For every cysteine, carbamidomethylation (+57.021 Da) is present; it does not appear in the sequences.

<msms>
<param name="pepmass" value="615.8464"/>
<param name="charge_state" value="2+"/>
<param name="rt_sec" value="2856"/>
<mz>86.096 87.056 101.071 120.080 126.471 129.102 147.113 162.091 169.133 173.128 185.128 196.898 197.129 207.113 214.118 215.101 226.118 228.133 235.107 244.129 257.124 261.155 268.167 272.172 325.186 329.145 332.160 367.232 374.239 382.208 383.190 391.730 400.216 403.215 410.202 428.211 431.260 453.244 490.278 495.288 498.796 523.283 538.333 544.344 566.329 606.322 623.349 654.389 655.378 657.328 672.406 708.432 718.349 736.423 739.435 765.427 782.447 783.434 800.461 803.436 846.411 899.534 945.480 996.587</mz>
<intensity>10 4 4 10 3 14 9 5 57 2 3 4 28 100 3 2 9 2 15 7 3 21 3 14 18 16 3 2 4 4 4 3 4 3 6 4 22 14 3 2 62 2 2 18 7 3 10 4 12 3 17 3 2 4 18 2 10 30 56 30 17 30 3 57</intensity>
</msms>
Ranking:
  SFPVQQLGINK (0.99)
Chemical formula: C56H91N15O16 | Error: +1.2 ppm | Intensity explained: 77% | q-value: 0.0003 | Protein match: glucokinase (SMACR_01265, A0A8S8ZXR2) | Position in protein: 357-367 | Observed mass: 1229.678 Da | Termini: one end was not made by the enzyme
Peak annotations:
- y1, 147.113
- y2, 261.155
- y3, 374.239
- y4, 431.260
- y5, 544.344
- y6, 672.406
- y7, 800.461
- y8, 899.534
- y9, 996.587
- y9^2+, 498.796
- b2, 235.107
- b3, 332.160
- y1-18, 129.102
- y2-17, 244.129
- y6-17, 655.378
- y7-17, 783.434
- y9-17^2+, 490.278
- a2, 207.113
- PV-28 internal, 169.133
- PV internal, 197.129
- VQ internal, 228.133
- QQ internal, 257.124
- PVQ internal, 325.186
- PVQQ internal, 453.244
- PVQQL internal, 566.329
- PVQQLG internal, 623.349
- immonium L/I, 86.096
- immonium N, 87.056
- immonium Q, 101.071
- immonium F, 120.080

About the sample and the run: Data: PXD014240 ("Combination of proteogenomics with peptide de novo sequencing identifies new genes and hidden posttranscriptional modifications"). Sample: Sordaria macrospora. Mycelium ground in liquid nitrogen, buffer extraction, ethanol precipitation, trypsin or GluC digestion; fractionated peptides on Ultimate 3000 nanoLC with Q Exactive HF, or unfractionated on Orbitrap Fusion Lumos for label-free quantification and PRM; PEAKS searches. Sample details: strain: R19027 (wild type); genotype: wild type; genome: PRJNA391581; material: mycelium; time: 7 days; medium: BMM liquid medium; method: trypsin digestion, pH 8. Cleaved with trypsin.